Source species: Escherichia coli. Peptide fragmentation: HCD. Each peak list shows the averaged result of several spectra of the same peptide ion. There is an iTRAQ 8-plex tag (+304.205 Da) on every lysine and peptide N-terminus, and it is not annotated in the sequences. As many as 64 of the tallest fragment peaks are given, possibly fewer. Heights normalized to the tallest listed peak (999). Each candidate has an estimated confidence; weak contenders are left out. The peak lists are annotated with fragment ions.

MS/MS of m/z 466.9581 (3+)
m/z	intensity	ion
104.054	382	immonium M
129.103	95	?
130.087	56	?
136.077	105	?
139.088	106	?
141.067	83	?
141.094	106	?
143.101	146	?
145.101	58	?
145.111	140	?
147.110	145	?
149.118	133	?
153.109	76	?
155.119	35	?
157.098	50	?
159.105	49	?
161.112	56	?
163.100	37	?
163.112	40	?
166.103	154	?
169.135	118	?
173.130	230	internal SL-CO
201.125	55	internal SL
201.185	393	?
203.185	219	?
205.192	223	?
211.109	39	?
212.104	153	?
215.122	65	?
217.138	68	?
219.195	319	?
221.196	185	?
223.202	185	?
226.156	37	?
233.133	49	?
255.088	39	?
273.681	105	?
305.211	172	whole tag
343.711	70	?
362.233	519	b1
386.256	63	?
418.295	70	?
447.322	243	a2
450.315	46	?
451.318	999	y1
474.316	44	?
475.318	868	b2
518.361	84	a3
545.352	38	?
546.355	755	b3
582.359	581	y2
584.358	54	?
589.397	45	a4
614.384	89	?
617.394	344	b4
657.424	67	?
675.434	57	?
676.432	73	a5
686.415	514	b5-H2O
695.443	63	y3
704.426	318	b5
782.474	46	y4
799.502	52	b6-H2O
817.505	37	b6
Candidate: GLAASLMK - 99%
Share of listed intensity explained: 59% | Source protein: Fumarate hydratase class II (fumC, P05042) | Position in protein: 283-290 | Organism: Escherichia coli | Order not shown by the fragments: none